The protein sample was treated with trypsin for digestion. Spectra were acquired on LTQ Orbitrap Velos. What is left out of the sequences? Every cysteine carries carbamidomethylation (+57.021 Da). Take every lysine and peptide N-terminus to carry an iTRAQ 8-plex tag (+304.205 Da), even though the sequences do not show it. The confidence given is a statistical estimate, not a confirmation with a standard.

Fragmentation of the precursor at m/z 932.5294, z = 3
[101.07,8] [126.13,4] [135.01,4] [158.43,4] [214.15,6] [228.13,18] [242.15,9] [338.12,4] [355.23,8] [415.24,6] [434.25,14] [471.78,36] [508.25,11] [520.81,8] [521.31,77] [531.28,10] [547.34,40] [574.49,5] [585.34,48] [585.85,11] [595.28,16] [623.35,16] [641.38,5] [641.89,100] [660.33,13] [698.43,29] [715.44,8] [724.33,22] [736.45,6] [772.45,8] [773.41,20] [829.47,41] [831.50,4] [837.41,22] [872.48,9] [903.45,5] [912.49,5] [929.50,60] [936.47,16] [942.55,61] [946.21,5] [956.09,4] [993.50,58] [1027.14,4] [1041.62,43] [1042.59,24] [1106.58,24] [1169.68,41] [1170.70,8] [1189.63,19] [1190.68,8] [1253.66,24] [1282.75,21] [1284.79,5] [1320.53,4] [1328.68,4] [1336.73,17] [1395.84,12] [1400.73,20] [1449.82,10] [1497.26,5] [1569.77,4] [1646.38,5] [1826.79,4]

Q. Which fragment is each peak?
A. y4 (508.25); y5 (595.28); y6 (724.33); y7 (837.41); y8 (936.47); y9 (993.50); y10 (1106.58); y11 (1253.66); y12 (1400.73); b1 (434.25); b2 (547.34); b4 (715.44); b5 (772.45); b6 (829.47); b7 (942.55); b8 (1041.62); b9 (1169.68); b10 (1282.75); b11 (1395.84); y5-64 (531.28); y6-64 (660.33); y7-64 (773.41); y8-64 (872.48); y9-64 (929.50); y12-64 (1336.73); int QL-28 (214.15); int VQ (228.13); int QL (242.15); int QLL (355.23); immonium Q (101.07)

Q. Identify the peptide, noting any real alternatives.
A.
1. EIPAGGLVQLLFFIGVLESSVM[+15.9949]R, 0.99

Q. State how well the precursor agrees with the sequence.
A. With a calculated m/z of 932.5276, the error comes to +1.9 ppm.

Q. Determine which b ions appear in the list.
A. b1, b2, b4, b5, b6, b7, b8, b9, b10 and b11.

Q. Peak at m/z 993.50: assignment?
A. Identity of m/z 993.50: y9 - the last 9 residues (GVLESSVMR), charge 1+.